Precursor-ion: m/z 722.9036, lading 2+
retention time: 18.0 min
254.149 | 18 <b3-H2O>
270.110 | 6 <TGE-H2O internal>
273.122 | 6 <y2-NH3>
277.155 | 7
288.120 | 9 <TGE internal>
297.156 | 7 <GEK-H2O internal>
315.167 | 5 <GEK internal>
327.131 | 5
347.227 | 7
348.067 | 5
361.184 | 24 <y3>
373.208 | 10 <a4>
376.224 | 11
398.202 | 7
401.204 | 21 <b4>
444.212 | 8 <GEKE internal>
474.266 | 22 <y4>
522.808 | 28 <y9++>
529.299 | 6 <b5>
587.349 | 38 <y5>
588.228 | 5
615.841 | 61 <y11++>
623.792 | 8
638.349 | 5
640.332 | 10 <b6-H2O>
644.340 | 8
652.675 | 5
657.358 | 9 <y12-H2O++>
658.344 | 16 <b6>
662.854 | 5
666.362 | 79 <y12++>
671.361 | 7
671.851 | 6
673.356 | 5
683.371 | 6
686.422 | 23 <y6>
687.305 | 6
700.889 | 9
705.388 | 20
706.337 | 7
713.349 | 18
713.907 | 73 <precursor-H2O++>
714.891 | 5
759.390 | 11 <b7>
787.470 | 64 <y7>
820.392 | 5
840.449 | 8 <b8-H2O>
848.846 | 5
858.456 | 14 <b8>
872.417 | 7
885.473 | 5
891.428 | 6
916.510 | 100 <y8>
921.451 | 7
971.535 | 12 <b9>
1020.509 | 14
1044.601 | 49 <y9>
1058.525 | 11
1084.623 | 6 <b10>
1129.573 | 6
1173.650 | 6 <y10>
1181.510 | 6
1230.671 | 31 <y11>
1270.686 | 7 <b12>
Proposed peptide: LTGEKETVLLADR
Conf.: high, 99%
Runners-up: none
PTMs: none
Elemental formula: C62H109N17O22
Calculated mass: 1443.7933 Da
Mass error: -0.5 ppm
Cleavages seen: 11 of 12
Measured neutral mass: 1443.793 Da
Order not shown by the fragments: A11-D12

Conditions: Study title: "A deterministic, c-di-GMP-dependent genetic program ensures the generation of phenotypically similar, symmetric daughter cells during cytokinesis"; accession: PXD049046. Species: Myxococcus xanthus. Recorded for this sample: material: cells; treatment: biotin 100 µM and cephalexin 35 µg/ml; time: 4 h; medium: 1% CTT liquid medium; extract: streptavidin enrichment of biotinylated proteins, on-bead tryptic digest. Protease for the digest: trypsin. The spectra come from Orbitrap Exploris 480, and fragmentation was by HCD.